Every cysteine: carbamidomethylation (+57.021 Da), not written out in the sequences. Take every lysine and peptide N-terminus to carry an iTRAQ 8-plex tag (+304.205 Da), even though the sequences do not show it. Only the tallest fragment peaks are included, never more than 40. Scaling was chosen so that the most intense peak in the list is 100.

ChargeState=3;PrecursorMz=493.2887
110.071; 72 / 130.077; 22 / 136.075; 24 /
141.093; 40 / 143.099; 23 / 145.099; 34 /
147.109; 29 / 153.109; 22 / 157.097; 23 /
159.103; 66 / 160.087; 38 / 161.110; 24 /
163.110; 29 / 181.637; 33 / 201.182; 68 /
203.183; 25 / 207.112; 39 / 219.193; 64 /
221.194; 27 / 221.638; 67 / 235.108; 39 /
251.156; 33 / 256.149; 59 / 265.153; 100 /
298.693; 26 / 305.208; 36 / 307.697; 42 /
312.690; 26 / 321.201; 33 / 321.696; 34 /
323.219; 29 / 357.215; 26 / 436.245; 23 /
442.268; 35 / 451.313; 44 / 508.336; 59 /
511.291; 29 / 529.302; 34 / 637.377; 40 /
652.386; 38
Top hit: HSIAQEGK
P(correct): 99%
Monoisotopic mass: 1476.8510 Da; Error: -4.5 ppm; Backbone bonds with an ion: 7 of 7; Neutral mass: 1476.844 Da
Assigned peaks: Imm-H 110.071, b1(2+) 221.638, b2-18(2+) 256.149, b2(2+) 265.153, whole tag 305.208, b3-18(2+) 312.690, b3(2+) 321.696, b4(2+) 357.215, b1 442.268, y1 451.313, y2 508.336, b2-18 511.291, b2 529.302, y3 637.377

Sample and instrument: Material from Penaeus vannamei was analysed. Recorded for this sample: material: hepatopancreas; treatment: white spot syndrome virus infection; time: 12 h post infection. Enzyme used for proteolysis: trypsin. Spectrometer: Q Exactive HF.